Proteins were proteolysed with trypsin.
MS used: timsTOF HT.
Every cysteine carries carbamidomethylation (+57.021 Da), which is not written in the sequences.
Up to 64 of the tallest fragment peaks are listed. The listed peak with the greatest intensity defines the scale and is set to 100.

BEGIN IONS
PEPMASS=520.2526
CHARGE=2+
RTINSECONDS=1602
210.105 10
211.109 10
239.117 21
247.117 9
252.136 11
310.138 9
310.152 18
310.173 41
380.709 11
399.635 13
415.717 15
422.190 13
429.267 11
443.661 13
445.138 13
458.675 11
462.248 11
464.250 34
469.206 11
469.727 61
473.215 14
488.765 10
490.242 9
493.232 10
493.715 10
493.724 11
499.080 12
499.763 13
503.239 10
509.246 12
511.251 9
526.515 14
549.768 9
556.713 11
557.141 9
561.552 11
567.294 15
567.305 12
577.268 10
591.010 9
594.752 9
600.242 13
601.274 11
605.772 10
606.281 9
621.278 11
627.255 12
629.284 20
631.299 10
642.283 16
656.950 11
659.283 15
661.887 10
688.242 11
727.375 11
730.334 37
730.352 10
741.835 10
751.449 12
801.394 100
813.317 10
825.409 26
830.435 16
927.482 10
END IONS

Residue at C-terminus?
Lysine, i.e. K.

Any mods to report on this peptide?
No.

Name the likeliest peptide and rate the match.
THAYWAYK - 99%

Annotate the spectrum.
| m/z | ion |
|---|---|
| 310.173 | y2 +YK |
| 567.294 | y4 +WA |
| 730.352 | y5 +Y |
| 801.394 | y6 +A |
| 469.727 | y7^2 +H |
| 239.117 | b2 +TH |
| 310.152 | b3 +A |
| 473.215 | b4 +Y |
| 659.283 | b5 +W |
| 730.334 | b6 +A |
| 631.299 | a5 |
| 511.251 | precursor-H2O^2 |

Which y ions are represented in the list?
y2, y4, y5, y6 and y7.

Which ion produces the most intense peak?
m/z 801.394 is y6: the last 6 residues (AYWAYK), charge 1+.